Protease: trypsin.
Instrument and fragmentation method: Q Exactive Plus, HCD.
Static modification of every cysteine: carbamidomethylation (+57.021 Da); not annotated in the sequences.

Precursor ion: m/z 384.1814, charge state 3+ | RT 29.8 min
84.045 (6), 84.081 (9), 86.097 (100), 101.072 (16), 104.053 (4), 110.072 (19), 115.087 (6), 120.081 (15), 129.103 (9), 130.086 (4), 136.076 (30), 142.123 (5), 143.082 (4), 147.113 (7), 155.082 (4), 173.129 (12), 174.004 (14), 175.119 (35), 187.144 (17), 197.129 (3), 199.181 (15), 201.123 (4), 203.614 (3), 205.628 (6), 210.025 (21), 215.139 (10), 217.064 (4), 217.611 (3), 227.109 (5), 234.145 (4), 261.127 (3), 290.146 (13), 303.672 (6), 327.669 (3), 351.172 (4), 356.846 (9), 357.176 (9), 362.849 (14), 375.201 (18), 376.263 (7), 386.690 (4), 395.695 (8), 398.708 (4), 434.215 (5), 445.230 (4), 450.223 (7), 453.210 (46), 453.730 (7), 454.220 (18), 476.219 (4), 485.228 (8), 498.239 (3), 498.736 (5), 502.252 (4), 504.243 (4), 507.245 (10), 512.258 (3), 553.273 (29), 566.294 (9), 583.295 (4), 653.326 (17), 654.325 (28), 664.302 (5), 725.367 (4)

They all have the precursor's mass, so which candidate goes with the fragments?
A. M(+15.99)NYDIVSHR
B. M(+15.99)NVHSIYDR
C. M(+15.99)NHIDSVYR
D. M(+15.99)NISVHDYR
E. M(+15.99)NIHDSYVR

B = M(+15.99)NVHSIYDR. The matched b and y ions number 3 for A, 9 for B, 3 for C, 5 for D and 3 for E.

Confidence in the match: near certain, 99%
What each peak is: 86.097 (immonium L/I), 453.210 (y(3)), 175.119 (y(1)), 136.076 (immonium Y), 110.072 (immonium H), 653.326 (y(5)), 362.849 (p-CH4SO+++), 290.146 (y(2)), 173.129 (SI-CO internal), 566.294 (y(4)), 395.695 (y(6)++), 227.109 (y(3)++), 434.215 (b(4)-CH4SO), 201.123 (SI internal), 386.690 (y(6)-H2O++), 445.230 (y(7)++), 104.053 (immonium M), 502.252 (y(8)++)